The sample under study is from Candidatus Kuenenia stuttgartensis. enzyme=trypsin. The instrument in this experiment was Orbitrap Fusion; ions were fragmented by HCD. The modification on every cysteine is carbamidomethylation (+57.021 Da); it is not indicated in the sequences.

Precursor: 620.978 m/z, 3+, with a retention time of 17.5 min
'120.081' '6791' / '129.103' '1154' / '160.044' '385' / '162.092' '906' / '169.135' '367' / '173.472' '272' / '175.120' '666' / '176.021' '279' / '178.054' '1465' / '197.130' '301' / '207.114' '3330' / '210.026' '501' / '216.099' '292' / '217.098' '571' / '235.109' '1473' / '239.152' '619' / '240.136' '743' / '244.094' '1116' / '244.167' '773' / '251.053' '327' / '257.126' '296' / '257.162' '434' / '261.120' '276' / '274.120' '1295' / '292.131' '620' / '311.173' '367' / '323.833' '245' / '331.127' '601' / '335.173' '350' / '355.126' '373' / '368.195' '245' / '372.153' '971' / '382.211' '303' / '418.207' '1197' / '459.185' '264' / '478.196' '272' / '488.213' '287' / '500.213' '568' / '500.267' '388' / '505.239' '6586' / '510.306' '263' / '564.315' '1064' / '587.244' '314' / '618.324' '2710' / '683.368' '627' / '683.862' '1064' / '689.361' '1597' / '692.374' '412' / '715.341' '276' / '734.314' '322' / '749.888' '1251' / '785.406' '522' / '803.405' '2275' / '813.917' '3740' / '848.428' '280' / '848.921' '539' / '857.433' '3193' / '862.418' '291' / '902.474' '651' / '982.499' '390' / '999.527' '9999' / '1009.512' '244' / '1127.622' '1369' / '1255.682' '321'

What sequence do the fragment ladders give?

For precursor m/z 620.978 and charge 3+: neutral mass 1859.912 Da.

The y ladder begins at 19.018 (water plus a proton) and is read from the C-terminus:
y1 175.120: +156.102 = R
y 418.207: +243.087 = a gap that fits D + Q, or E + N, or G + W (order open)
y 505.239: +87.032 = S
y 618.324: +113.085 = L/I
y 689.361: +71.037 = A
y 803.405: +114.044 = N
y 902.474: +99.069 = V
y 999.527: +97.053 = P
y 1127.622: +128.095 = K
y 1255.682: +128.060 = Q
Remainder from the last y ion to MH+: 605.24 = a gap (residues unknown)

b ladder as read from the N-terminus, with a proton (1.007) as the base:
b2 235.109: +234.102 = a gap that fits A + Y, or F + S, or H + P (order open)
b3 292.131: +57.022 = G
b 478.196: +186.065 = a gap that fits W, or A + D, or E + G (order open)
b 734.314: +256.118 = a gap consistent with Q + Q
b 862.418: +128.104 = K

The complement of y 1255.682 lies 128.05 from b 478.196: Q

Reading, N- to C-terminus: <gap 234.102>G<gap 186.065>QQKPVNALS<gap 243.087>R (unresolved stretches are given as masses). Mass does not tell L from I, so L stands for either.

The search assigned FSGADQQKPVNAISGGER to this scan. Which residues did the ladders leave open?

FS accounts for the 234.102 gap (calc. 234.100).
AD accounts for the 186.065 gap (calc. 186.064).
GGE accounts for the 243.087 gap (calc. 243.086).
Its calculated mass is 1859.913 Da, and the precursor gives 1859.912.

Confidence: near certain, 99%
Assigned peaks: imm. F at 120.081, internal-PV-CO at 169.135, y1 at 175.120, internal-PV at 197.130, a2 at 207.114, internal-SGA at 216.099, b2-H2O at 217.098, b2 at 235.109, internal-DQ at 244.094, internal-QQ at 257.126, internal-QK at 257.162, b3-H2O at 274.120, b3 at 292.131, internal-PVN at 311.173, internal-SGAD at 331.127, internal-DQQ at 372.153, internal-PVNA at 382.211, y4 at 418.207, b5 at 478.196, y5-NH3 at 488.213, y10++ at 500.267, y5 at 505.239, y11++ at 564.315, y6 at 618.324, y13-H2O++ at 683.368, y13-NH3++ at 683.862, y7 at 689.361, y13++ at 692.374, b7 at 734.314, y14++ at 749.888, y15++ at 785.406, y8 at 803.405, y16++ at 813.917, y17-H2O++ at 848.428, y17-NH3++ at 848.921, y17++ at 857.433, b8 at 862.418, y9 at 902.474, y10-NH3 at 982.499, y10 at 999.527, y11 at 1127.622, y12 at 1255.682